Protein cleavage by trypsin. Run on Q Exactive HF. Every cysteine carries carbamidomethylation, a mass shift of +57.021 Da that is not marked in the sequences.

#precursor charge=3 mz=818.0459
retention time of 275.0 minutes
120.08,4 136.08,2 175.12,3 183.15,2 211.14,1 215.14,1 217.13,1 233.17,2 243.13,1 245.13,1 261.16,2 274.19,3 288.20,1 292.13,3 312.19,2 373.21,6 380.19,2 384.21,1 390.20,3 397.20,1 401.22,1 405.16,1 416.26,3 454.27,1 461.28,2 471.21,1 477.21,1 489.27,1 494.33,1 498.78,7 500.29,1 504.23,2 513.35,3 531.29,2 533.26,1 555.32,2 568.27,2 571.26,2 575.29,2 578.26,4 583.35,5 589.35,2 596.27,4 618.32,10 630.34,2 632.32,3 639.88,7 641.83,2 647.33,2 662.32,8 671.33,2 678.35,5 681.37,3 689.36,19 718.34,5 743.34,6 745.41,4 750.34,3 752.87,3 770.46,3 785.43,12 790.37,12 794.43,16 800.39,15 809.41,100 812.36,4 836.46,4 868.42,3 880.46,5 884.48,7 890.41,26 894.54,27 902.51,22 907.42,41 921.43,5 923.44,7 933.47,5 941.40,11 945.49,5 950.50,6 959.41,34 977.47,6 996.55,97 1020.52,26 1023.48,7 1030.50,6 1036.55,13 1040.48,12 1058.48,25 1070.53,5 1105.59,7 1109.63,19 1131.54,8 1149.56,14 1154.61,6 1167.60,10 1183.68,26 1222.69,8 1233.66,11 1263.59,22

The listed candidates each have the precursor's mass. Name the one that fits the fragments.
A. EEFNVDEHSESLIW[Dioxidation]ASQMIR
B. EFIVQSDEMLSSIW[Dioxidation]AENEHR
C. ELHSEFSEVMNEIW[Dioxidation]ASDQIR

ELHSEFSEVMNEIW[Dioxidation]ASDQIR, choice C. Counting the matched b and y ions gives 3 for A, 3 for B and 17 for C.

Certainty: 0.90
Explained peaks:
y1	175.12
y2	288.20
y3	416.26
y4	531.29
y5	618.32
y6	689.36
y7	907.42
y8	1020.52
y9	1149.56
y9++	575.29
y10	1263.59
b2	243.13
b3	380.19
b5	596.27
b6	743.34
b8	959.41
b9	1058.48
y7-NH3	890.41
y9-H2O	1131.54
b5-H2O	578.26
b8-H2O	941.40
b8-H2O++	471.21
b9-H2O	1040.48
a2	215.14
a5	568.27
precursor-NH3+++	812.36
F immonium	120.08